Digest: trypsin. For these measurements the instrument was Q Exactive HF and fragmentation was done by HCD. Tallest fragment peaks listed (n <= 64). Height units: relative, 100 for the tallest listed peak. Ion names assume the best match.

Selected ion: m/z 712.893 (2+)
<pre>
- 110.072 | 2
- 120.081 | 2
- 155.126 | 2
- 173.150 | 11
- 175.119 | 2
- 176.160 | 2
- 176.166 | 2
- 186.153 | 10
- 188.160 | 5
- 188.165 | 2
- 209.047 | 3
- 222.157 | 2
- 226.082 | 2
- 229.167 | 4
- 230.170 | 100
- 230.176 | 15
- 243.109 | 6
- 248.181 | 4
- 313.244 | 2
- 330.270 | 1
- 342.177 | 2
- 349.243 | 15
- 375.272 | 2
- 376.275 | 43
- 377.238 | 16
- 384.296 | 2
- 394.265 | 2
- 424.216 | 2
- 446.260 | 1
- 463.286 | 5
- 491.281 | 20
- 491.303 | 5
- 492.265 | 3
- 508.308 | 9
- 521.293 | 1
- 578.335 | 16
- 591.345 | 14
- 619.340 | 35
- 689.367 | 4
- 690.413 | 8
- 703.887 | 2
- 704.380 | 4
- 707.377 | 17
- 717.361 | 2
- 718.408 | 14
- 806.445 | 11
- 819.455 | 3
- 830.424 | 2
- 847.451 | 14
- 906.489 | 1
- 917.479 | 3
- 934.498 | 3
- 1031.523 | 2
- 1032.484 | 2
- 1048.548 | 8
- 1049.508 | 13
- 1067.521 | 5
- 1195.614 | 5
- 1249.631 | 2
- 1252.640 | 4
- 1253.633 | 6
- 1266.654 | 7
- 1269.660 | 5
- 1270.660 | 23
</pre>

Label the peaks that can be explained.
376.275 -> y(1) +K[TMT6plex], 491.303 -> y(2) +D, 578.335 -> y(3) +S, 707.377 -> y(4) +E, 806.445 -> y(5) +V, 1048.548 -> y(7) +NQ, 377.238 -> b(1) +[TMT6plex]-F, 491.281 -> b(2) +N, 619.340 -> b(3) +Q, 718.408 -> b(4) +V, 847.451 -> b(5) +E, 1049.508 -> b(7) +SD, 689.367 -> y(4)-H2O, 917.479 -> y(6)-NH3, 1031.523 -> y(7)-NH3, 830.424 -> b(5)-NH3, 1032.484 -> b(7)-NH3, 349.243 -> a(1), 463.286 -> a(2), 591.345 -> a(3), 690.413 -> a(4), 819.455 -> a(5), 703.887 -> precursor-H2O++, 704.380 -> precursor-NH3++, 243.109 -> int(NQ), 342.177 -> int(NQV), 120.081 -> imm. F, 230.170 -> tag ion

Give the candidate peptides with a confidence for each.
[TMT6plex]-FNQVESDK[TMT6plex]
Match probability: 0.99
Next best: none found